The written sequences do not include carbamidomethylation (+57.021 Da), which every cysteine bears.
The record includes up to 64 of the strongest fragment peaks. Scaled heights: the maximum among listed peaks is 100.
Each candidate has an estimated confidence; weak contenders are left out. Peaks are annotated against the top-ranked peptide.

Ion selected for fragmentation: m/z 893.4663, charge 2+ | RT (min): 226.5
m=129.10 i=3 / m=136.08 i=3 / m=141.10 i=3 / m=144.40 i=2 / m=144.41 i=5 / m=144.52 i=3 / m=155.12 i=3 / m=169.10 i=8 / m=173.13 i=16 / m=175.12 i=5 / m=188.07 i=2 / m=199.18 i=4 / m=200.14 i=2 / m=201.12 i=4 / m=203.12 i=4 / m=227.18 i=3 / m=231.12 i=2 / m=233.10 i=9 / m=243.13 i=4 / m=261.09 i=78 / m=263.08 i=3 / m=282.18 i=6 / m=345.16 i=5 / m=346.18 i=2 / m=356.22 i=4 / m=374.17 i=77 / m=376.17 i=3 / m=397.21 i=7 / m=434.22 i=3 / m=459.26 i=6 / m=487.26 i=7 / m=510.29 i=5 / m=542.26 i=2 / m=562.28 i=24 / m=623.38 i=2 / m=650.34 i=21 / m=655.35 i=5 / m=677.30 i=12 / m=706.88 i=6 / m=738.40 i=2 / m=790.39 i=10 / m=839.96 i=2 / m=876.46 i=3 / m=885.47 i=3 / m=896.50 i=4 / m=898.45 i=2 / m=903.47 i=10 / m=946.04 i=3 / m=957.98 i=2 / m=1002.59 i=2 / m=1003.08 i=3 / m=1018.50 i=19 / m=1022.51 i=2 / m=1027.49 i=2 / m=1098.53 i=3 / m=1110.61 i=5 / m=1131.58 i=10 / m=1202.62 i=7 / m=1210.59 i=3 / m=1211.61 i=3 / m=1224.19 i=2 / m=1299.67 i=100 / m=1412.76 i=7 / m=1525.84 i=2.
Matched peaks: 175.12 [y1 +R], 434.22 [y3 +CV], 562.28 [y5 +GA], 677.30 [y6 +D], 790.39 [y7 +L], 903.47 [y8 +L], 1018.50 [y9 +D], 1131.58 [y10 +I], 1202.62 [y11 +A], 1299.67 [y12 +P], 650.34 [y12++], 1412.76 [y13 +L], 706.88 [y13++], 1525.84 [y14 +I], 261.09 [b2 +ME], 374.17 [b3 +I], 487.26 [b4 +L], 655.35 [b6 +PA], 885.47 [y8-H2O], 233.10 [a2], 346.18 [a3], 459.26 [a4], 141.10 [PA-CO internal], 169.10 [PA internal], 199.18 [IL-CO internal], 227.18 [IL internal], 243.13 [EI internal], 282.18 [LPA internal], 356.22 [EIL internal], 397.21 [PAID internal], 510.29 [PAIDL internal]
Possible peptides:
  MEILPAIDLLDGACVR [very high, 99%]
Modified residues: only the fixed ones
Elemental formula: C77H132N20O24S2
Calculated mass: 1784.9165 Da
Matched intensity: 81%
Observed mass: 1784.918 Da
Stretches of unproven order: M1-E2, G12-A13, C14-V15

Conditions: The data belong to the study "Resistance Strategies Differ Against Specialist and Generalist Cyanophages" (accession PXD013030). Experimental condition: organism: Synechococcus; treatment: cyanophage infection. Enzyme: trypsin. Peptides were fragmented with HCD and the spectra were recorded on Q Exactive.